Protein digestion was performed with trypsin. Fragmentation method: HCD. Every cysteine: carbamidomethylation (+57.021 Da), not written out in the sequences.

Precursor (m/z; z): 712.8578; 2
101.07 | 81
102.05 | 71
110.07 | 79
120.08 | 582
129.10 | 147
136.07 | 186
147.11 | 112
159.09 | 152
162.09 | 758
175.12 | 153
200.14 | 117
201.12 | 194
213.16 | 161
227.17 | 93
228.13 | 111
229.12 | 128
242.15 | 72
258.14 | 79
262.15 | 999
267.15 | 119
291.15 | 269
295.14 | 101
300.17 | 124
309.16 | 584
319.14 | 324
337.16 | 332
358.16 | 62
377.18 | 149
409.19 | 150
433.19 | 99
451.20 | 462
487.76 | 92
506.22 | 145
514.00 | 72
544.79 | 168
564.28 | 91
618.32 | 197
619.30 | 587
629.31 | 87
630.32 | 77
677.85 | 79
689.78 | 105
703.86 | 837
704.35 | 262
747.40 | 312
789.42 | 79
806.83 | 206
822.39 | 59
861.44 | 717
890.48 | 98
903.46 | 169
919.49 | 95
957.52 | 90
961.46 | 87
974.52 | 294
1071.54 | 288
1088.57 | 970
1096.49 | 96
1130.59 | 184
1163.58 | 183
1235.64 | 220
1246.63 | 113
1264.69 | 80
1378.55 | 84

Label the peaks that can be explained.
- 102.05: Imm-E
- 120.08: Imm-F
- 162.09: a1
- 175.12: y1
- 200.14: NL-CO internal
- 228.13: NL internal
- 262.15: y2
- 309.16: a2
- 319.14: b2-H2O
- 337.16: b2
- 358.16: LED internal
- 377.18: y3
- 433.19: b3-H2O
- 451.20: b3
- 487.76: y8²⁺
- 506.22: y4
- 544.79: y9²⁺
- 564.28: b4
- 618.32: y10²⁺
- 619.30: y5
- 703.86: p-H2O²⁺
- 704.35: p-NH3²⁺
- 747.40: y6
- 861.44: y7
- 974.52: y8
- 1071.54: y9-NH3
- 1088.57: y9
- 1163.58: b9
- 1235.64: y10

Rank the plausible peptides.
{"(+42.01)-FFNLNKLEDSR": 0.99}